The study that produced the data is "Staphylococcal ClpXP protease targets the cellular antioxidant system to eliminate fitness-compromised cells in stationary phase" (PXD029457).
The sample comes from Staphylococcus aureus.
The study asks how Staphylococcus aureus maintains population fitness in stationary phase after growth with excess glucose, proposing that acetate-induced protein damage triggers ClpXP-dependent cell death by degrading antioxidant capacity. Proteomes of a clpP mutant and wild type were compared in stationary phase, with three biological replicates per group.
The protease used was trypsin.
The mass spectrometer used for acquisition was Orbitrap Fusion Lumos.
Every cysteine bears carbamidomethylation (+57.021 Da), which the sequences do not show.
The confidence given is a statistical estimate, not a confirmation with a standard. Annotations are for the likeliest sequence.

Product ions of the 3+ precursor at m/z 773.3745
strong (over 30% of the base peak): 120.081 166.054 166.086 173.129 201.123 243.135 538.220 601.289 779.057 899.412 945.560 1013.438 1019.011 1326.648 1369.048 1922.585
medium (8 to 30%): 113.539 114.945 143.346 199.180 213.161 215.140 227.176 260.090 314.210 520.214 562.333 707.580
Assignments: 166.054 (y1), 243.135 (b2), 899.412 (b8), 538.220 (y5), 260.090 (int(SDG)), 215.140 (a2)
Candidates, best first:
1. IENQEGIDNIAEILEVSDGLM[+15.9949] (0.90)
Modified residues: oxidation on M21 | Formula: C97H160N24O39S | Theoretical neutral mass: 2317.0995 Da | Precursor error: +0.9 ppm | Explained intensity: 24% | Bond coverage: 4 of 20 | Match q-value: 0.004 | Species: Staphylococcus aureus | Precursor neutral mass: 2317.102 Da | Residues the ladder does not order: I1-E2, N3-D8, N9-V16, S17-L20